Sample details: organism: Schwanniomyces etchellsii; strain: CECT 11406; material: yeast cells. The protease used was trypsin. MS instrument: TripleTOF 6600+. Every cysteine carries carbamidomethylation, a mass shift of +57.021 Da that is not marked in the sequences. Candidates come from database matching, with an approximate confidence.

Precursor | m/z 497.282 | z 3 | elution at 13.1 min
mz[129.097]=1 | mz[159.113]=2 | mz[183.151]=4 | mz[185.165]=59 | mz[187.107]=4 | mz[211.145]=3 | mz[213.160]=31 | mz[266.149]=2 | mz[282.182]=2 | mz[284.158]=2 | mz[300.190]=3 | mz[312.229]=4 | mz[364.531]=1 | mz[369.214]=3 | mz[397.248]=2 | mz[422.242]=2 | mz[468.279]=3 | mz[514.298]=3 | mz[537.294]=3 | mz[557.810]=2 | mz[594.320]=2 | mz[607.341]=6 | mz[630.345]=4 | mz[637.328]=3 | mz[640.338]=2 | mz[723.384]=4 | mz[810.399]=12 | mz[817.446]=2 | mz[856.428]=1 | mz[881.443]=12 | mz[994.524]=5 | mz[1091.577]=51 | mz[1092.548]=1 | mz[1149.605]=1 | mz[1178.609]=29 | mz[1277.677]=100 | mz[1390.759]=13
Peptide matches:
#1 VIVSPIASETAM(+15.99)KK (confident, 99%)
Formula: C65H116N16O21S
Theoretical neutral mass: 1488.8222 Da
Explained intensity: 91%
Backbone bonds with an ion: 9 of 13
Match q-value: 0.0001
Measured neutral mass: 1488.824 Da
Peaks accounted for: 1277.68: y12 | 185.17: a2 | 1091.58: y10 | 213.16: b2 | 1178.61: y11 | 1390.76: y13 | 881.44: y8 | 810.40: y7 | 994.52: y9 | 630.35: y12-H2O^2+ | 183.15: internal PI-CO | 187.11: internal VS | 312.23: b3 | 300.19: internal IVS | 369.21: internal SPIA | 211.15: internal PI | 537.29: y10-H2O^2+ | 282.18: internal PIA | 594.32: y5 | 159.11: internal VS-CO | 422.24: y3 | 817.45: y8-CH4SO